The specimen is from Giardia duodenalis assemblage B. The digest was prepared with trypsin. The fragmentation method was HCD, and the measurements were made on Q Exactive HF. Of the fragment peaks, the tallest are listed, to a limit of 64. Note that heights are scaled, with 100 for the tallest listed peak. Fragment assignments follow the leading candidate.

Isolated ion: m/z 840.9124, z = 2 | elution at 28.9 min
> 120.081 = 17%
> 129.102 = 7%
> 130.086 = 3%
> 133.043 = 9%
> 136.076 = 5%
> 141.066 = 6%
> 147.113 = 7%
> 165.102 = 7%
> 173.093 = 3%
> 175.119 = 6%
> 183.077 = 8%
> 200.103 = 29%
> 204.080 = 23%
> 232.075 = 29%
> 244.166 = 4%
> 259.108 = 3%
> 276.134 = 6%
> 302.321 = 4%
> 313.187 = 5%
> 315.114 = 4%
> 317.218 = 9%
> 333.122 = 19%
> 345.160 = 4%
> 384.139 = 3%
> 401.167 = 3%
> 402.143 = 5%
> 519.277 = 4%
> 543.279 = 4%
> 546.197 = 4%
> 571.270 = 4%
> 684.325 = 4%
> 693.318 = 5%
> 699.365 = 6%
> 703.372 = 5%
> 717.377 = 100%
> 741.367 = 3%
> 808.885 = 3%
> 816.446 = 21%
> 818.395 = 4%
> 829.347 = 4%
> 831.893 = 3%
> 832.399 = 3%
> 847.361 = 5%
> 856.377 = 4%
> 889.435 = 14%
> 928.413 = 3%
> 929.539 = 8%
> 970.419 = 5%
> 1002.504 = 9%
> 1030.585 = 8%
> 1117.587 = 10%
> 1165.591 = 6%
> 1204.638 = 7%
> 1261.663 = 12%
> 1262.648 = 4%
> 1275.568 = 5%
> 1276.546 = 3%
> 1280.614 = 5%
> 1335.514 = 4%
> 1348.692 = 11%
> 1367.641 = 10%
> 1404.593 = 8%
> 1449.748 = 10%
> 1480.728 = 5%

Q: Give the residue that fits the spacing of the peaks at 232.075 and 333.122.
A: The two peaks differ by 101.047; this matches threonine (T), residue mass 101.048.

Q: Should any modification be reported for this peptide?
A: Yep: carbamidomethylation on C1.

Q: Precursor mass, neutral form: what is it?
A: 1679.810 Da, i.e. (m/z − 1.00728) × 2.

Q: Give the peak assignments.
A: 717.377 (y_7) | 232.075 (b_2) | 204.080 (a_2) | 816.446 (y_8) | 333.122 (b_3) | 1261.663 (y_13) | 1348.692 (y_14) | 1449.748 (y_15) | 317.218 (y_3) | 133.043 (a_1) | 1030.585 (y_10) | 1204.638 (y_12) | 147.113 (y_1) | 129.102 (y_1-H2O) | 699.365 (y_7-H2O) | 402.143 (b_4-H2O) | 847.361 (b_9-H2O) | 571.270 (int(PTSDGL)) | 315.114 (b_3-H2O) | 519.277 (y_5) | 546.197 (b_6-H2O) | 832.399 (precursor-NH3²⁺) | 130.086 (y_1-NH3) | 173.093 (int(AT)) | 401.167 (int(PTSD))

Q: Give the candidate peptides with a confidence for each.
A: C[Carbamidomethyl]ATSGSSTLVPTSDGLK [99%]
Looks chimeric with: AQLSDYIADNAQKDK/2 at m/z 840.41, with 200.103 (b_2) | 313.187 (b_3) | 703.372 (y_6) | 818.395 (y_7) | 889.435 (y_8) | 1165.591 (y_10) | 1280.614 (y_11) | 1367.641 (y_12) | 1480.728 (y_13)